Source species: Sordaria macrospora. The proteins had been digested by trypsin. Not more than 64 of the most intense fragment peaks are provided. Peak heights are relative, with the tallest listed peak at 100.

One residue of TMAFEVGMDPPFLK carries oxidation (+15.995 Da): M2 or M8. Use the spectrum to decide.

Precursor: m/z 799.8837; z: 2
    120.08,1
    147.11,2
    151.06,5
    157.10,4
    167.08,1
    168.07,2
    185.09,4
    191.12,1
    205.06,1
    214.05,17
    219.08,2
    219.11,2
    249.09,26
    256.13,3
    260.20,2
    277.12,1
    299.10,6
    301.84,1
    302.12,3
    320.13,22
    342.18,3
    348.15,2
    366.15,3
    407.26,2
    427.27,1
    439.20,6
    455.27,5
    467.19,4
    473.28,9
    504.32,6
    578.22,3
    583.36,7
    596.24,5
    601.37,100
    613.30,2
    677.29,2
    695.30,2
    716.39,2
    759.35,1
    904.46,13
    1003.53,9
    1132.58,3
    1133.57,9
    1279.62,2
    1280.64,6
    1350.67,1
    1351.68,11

The modification is placed on M2, which gives TM[Oxidation]AFEVGMDPPFLK. Ion(s) b2 at 249.09, b3 at 320.13 and y8 at 904.46: match for M2, no match for M8.

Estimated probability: 99%
Peak assignments: 601.37 y5; 249.09 b2; 320.13 b3; 904.46 y8; 1003.53 y9; 504.32 y4; 439.20 a4; 596.24 b5; 455.27 internal-PPFL; 185.09 b2-CH4SO; 467.19 b4; 157.10 internal-VG; 1132.58 y10; 342.18 internal-PPF; 256.13 b3-CH4SO; 302.12 b3-H2O; 578.22 b5-H2O; 366.15 internal-M[Oxidation]AF; 348.15 internal-AFE; 695.30 b6; 147.11 y1; 677.29 b6-H2O; 219.11 internal-AF; 1279.62 y11; 407.26 y3; 260.20 y2; 716.39 y6; 219.08 internal-M[Oxidation]A; 277.12 internal-FE; 191.12 internal-AF-CO; 1350.67 y12